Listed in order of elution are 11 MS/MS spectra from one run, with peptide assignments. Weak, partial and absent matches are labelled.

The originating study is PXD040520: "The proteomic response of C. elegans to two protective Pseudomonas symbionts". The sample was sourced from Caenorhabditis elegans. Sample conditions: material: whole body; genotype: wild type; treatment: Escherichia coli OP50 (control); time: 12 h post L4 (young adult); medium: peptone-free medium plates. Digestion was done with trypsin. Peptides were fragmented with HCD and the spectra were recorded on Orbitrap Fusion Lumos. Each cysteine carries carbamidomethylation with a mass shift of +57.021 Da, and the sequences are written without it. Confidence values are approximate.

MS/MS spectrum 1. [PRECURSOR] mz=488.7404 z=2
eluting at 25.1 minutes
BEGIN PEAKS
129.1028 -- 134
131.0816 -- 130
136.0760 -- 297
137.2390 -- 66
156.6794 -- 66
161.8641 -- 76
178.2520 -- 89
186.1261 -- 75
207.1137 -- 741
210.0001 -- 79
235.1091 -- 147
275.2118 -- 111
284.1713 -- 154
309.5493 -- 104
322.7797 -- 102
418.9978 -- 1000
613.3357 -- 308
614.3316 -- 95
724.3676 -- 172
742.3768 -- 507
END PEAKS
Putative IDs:
1. AYESELHK - 90%
Precursor error: +0.1 ppm; Share of listed intensity explained: 55%; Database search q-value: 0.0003; Residues the ladder does not order: A1-Y2, S4-L6, H7-K8
Labelled peaks: 284.17 (y2), 613.34 (y5), 742.38 (y6), 235.11 (b2), 129.10 (y1-H2O), 724.37 (y6-H2O), 207.11 (a2), 136.08 (immonium Y)

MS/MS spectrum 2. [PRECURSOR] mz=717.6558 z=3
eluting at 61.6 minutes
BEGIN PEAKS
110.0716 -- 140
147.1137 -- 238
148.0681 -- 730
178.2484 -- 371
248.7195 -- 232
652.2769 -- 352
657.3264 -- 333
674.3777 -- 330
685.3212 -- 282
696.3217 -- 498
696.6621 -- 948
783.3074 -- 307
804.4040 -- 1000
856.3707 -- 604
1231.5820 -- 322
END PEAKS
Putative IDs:
1. RANVDTFPACVHMM(+15.99)SNER - 70%
2. RANVDTFPACVHM(+15.99)MSNER - 20%
Labelled peaks, taking the likeliest candidate: 652.28 (y5), 783.31 (y6), 657.33 (b6), 804.40 (b7), 1231.58 (b11), 856.37 (y7-CH4SO), 696.32 (parent-CH4SO 3+), 110.07 (immonium H), 696.66 (parent-CH4SO 3+ isotope)

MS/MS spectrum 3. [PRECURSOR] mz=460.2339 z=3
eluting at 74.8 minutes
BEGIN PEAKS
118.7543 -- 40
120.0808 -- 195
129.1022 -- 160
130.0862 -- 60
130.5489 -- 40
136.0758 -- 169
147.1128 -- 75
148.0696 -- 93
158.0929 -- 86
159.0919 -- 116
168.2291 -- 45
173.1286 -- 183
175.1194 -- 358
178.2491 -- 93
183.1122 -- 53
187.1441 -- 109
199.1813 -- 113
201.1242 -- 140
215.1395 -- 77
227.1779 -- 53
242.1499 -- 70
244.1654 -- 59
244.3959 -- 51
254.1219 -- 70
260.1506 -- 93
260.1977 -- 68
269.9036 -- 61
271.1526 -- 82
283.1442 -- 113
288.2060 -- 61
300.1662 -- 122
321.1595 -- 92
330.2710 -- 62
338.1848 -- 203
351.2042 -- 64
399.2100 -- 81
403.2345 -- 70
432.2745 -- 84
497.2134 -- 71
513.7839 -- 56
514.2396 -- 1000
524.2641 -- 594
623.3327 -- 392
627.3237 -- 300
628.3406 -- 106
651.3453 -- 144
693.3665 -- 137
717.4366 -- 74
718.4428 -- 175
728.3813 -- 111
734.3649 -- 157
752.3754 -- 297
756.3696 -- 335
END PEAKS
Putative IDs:
1. NRQDIEVWYR - 99%
Precursor error: +0.7 ppm; Share of listed intensity explained: 56%; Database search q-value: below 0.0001; Residues the ladder does not order: N1-R2
Labelled peaks: 175.12 (y1), 338.18 (y2), 524.26 (y3), 623.33 (y4), 752.38 (y5), 271.15 (b2), 399.21 (b3), 514.24 (b4), 627.32 (b5), 756.37 (b6), 158.09 (y1-NH3), 321.16 (y2-NH3), 734.36 (y5-H2O), 497.21 (b4-NH3), 136.08 (immonium Y), 159.09 (immonium W)

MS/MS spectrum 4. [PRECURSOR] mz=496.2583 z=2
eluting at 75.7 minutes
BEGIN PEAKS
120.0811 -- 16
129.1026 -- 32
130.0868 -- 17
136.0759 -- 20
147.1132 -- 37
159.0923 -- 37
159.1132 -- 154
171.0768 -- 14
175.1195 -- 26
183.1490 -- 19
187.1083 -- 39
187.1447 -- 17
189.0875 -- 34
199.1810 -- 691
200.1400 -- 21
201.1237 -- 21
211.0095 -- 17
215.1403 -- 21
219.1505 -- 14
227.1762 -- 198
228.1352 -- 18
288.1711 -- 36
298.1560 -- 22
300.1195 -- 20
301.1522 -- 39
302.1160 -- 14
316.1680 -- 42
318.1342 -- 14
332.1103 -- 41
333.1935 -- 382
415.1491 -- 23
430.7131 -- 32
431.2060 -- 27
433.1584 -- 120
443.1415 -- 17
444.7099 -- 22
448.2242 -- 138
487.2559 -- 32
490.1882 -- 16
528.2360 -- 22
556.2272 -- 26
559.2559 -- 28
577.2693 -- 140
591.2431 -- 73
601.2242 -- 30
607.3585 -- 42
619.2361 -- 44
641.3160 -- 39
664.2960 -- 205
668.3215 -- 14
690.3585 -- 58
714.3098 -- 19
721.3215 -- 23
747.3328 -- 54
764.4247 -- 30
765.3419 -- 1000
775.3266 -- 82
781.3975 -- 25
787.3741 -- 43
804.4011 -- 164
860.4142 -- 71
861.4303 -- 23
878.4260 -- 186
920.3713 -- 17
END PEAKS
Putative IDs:
1. LLTSEDWK - 99%
Precursor error: -0.2 ppm; Share of listed intensity explained: 74%; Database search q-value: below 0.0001; Residues the ladder does not order: none
Labelled peaks: 147.11 (y1), 333.19 (y2), 448.22 (y3), 577.27 (y4), 664.30 (y5), 765.34 (y6), 878.43 (y7), 227.18 (b2), 129.10 (y1-H2O), 130.09 (y1-NH3), 316.17 (y2-NH3), 559.26 (y4-H2O), 747.33 (y6-H2O), 860.41 (y7-H2O), 430.71 (y7-H2O 2+), 431.21 (y7-NH3 2+), 641.32 (b6-H2O), 199.18 (a2), 487.26 (parent-H2O 2+), 171.08 (int. TS-H2O), 187.14 (int. LT-CO), 189.09 (int. TS), 215.14 (int. LT), 302.12 (int. DW), 332.11 (int. SED), 433.16 (int. TSED), 159.09 (immonium W)

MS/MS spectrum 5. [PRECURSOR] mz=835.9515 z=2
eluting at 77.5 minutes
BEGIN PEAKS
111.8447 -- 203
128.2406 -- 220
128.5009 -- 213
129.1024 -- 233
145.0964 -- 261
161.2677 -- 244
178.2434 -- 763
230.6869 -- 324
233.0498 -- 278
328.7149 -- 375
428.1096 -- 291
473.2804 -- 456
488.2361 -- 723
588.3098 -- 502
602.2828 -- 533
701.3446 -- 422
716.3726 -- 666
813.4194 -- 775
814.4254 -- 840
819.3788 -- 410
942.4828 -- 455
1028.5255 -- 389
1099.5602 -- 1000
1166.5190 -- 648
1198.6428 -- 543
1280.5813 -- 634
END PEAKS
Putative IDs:
1. KTTAAVALVDVNPEDK - 90%
Precursor error: -0.1 ppm; Share of listed intensity explained: 35%; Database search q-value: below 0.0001; Residues the ladder does not order: K1-A5, L8-D10, P13-K16
Labelled peaks: 488.24 (y4), 602.28 (y5), 701.34 (y6), 1028.53 (y9), 1099.56 (y10), 1198.64 (y11), 473.28 (b5), 129.10 (y1-H2O)

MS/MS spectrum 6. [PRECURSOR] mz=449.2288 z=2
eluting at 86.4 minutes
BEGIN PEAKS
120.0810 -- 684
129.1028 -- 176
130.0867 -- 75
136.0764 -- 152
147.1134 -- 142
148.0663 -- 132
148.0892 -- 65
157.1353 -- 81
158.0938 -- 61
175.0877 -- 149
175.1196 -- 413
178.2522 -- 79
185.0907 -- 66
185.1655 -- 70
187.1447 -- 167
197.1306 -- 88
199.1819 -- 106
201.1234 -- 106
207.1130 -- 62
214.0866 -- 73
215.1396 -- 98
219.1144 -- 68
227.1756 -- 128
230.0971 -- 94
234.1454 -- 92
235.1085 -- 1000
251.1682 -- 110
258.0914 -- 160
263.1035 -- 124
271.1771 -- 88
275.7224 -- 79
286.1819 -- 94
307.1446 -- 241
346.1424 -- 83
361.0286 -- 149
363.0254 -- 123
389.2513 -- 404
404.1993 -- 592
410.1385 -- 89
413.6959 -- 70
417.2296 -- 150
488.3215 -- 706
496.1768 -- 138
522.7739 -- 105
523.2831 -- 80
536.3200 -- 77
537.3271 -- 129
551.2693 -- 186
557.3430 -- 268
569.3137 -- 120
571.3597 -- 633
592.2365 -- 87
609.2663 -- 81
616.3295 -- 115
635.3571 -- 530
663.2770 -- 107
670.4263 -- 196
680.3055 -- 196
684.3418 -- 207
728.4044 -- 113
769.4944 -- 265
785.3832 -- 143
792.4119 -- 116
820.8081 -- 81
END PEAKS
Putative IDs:
1. DFM(+15.99)VTIR - 95%
Precursor error: +0.5 ppm; Share of listed intensity explained: 43%; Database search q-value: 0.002; Residues the ladder does not order: D1-F2, T5-I6
Labelled peaks: 175.12 (y1), 389.25 (y3), 488.32 (y4), 635.36 (y5), 263.10 (b2), 410.14 (b3), 158.09 (y1-NH3), 271.18 (y2-NH3), 571.36 (y5-CH4SO), 346.14 (b3-CH4SO), 235.11 (a2), 417.23 (parent-CH4SO 2+), 120.08 (immonium F)

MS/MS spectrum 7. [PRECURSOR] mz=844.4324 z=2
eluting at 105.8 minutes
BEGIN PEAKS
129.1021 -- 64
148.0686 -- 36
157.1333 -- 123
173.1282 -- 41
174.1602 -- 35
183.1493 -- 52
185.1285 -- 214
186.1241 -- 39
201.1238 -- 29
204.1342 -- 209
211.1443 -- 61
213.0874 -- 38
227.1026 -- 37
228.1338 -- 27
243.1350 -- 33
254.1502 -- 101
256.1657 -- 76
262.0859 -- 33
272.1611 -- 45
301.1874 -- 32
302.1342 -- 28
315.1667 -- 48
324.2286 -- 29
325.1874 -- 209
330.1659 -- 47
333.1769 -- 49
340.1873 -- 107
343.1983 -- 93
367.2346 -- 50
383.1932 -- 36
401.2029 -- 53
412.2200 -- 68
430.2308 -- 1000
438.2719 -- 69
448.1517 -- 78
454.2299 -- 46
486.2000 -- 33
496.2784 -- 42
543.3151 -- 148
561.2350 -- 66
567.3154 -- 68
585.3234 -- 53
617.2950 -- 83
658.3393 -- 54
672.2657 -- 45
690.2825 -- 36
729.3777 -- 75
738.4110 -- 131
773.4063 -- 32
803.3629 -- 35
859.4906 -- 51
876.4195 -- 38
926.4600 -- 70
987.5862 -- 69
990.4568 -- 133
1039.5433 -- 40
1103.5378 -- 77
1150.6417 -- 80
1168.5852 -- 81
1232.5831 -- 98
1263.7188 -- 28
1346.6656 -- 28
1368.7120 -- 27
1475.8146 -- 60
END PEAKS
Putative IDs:
1. ALASIEINM(+15.99)ADIPEGK - 99%
Precursor error: +0.2 ppm; Share of listed intensity explained: 77%; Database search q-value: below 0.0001; Residues the ladder does not order: A1-L2, G15-K16
Labelled peaks: 204.13 (y2), 333.18 (y3), 430.23 (y4), 543.32 (y5), 658.34 (y6), 729.38 (y7), 876.42 (y8), 990.46 (y9), 1103.54 (y10), 1232.58 (y11), 185.13 (b2), 256.17 (b3), 343.20 (b4), 585.32 (b6), 129.10 (y1-H2O), 186.12 (y2-H2O), 315.17 (y3-H2O), 412.22 (y4-H2O), 926.46 (y9-CH4SO), 1039.54 (y10-CH4SO), 1168.59 (y11-CH4SO), 325.19 (b4-H2O), 438.27 (b5-H2O), 567.32 (b6-H2O), 157.13 (a2), 173.13 (int. SI-CO), 183.15 (int. IP-CO), 201.12 (int. SI), 211.14 (int. IP), 227.10 (int. PE), 228.13 (int. IN), 243.14 (int. IE), 254.15 (int. LAS-H2O), 262.09 (int. NM(+15.99)), 272.16 (int. LAS), 330.17 (int. SIE), 340.19 (int. IPE), 401.20 (int. ASIE), 448.15 (int. NM(+15.99)AD)

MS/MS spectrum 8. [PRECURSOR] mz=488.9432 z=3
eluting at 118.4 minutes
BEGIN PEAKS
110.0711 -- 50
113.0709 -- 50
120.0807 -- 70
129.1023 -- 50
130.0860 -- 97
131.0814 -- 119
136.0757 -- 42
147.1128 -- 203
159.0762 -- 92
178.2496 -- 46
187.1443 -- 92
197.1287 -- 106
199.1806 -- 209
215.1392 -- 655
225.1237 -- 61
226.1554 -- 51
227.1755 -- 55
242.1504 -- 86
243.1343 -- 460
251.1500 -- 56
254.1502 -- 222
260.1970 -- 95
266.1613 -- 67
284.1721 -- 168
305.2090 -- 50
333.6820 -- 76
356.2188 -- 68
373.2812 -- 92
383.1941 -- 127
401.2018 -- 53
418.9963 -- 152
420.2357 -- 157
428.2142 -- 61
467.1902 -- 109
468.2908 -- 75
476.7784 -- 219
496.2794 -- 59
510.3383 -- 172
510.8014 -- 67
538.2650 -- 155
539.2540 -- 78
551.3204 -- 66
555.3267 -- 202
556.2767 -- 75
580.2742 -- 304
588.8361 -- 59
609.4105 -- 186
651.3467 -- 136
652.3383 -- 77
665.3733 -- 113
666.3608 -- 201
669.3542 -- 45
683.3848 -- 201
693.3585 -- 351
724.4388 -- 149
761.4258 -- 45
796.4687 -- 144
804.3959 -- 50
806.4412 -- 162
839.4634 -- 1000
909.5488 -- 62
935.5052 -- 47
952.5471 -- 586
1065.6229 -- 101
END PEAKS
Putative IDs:
1. QDALQLLQSAIHK - 99%
Precursor error: -1.3 ppm; Share of listed intensity explained: 25%; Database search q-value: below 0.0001; Residues the ladder does not order: Q1-L4, A10-I11
Labelled peaks: 147.11 (y1), 284.17 (y2), 468.29 (y4), 555.33 (y5), 683.38 (y6), 796.47 (y7), 909.55 (y8), 428.21 (b4), 556.28 (b5), 669.35 (b6), 129.10 (y1-H2O), 130.09 (y1-NH3), 266.16 (y2-H2O), 665.37 (y6-H2O), 666.36 (y6-NH3), 333.68 (y6-NH3 2+), 510.80 (y9-NH3 2+), 538.27 (b5-H2O), 651.35 (b6-H2O), 652.34 (b6-NH3), 110.07 (immonium H)

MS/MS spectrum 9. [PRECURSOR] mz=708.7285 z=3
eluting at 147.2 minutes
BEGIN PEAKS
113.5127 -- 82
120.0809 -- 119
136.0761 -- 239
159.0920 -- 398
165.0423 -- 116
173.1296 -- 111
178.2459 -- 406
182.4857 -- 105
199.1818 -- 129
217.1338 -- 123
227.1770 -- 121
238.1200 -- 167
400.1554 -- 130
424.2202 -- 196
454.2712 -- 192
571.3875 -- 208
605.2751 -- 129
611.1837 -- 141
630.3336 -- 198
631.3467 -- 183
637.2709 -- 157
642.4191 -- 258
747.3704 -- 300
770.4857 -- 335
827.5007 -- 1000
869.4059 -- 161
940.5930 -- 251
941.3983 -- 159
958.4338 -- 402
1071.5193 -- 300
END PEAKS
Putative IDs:
1. NAQM(+15.99)AESPLLLIGGAAPTLLK - 90%
Precursor error: -1.1 ppm; Share of listed intensity explained: 46%; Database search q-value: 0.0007; Residues the ladder does not order: N1-L9, G14-A15, P17-K21
Labelled peaks: 571.39 (y5), 642.42 (y6), 770.49 (y8), 827.50 (y9), 940.59 (y10), 958.43 (b9), 1071.52 (b10), 941.40 (b9-NH3), 199.18 (int. LL-CO), 227.18 (int. LL)

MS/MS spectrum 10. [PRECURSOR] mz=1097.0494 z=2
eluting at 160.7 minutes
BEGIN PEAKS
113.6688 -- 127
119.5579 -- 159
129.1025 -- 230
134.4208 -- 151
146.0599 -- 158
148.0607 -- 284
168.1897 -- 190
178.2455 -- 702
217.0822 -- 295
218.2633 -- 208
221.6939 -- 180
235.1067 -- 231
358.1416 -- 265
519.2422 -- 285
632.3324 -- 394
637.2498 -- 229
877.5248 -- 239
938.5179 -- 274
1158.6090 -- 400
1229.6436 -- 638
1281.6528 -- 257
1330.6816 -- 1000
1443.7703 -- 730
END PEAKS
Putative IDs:
1. SEFSGEILTAAINEVIENEK - 90%
Precursor error: -0.3 ppm; Share of listed intensity explained: 58%; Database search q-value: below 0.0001; Residues the ladder does not order: S1-E2, F3-E6, A11-V15, E17-K20
Labelled peaks: 519.24 (y4), 632.33 (y5), 1158.61 (y10), 1229.64 (y11), 1330.68 (y12), 1443.77 (y13), 217.08 (b2), 637.25 (b6), 129.10 (y1-H2O), 235.11 (int. FS)

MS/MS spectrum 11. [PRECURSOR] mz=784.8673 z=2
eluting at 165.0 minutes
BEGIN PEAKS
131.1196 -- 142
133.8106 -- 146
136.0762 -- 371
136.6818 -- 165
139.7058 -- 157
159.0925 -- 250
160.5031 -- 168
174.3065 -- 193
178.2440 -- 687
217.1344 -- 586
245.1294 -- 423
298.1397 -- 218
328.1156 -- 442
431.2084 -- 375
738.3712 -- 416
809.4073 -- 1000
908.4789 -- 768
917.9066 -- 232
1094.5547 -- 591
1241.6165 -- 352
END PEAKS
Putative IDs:
1. DDPFWVAFEDSLK - 90%
Precursor error: +0.4 ppm; Share of listed intensity explained: 68%; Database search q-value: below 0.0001; Residues the ladder does not order: D1-P3, F8-K13
Labelled peaks: 738.37 (y6), 809.41 (y7), 908.48 (y8), 1094.55 (y9), 1241.62 (y10), 328.12 (b3), 217.13 (int. PF-CO), 245.13 (int. PF), 431.21 (int. PFW), 159.09 (immonium W)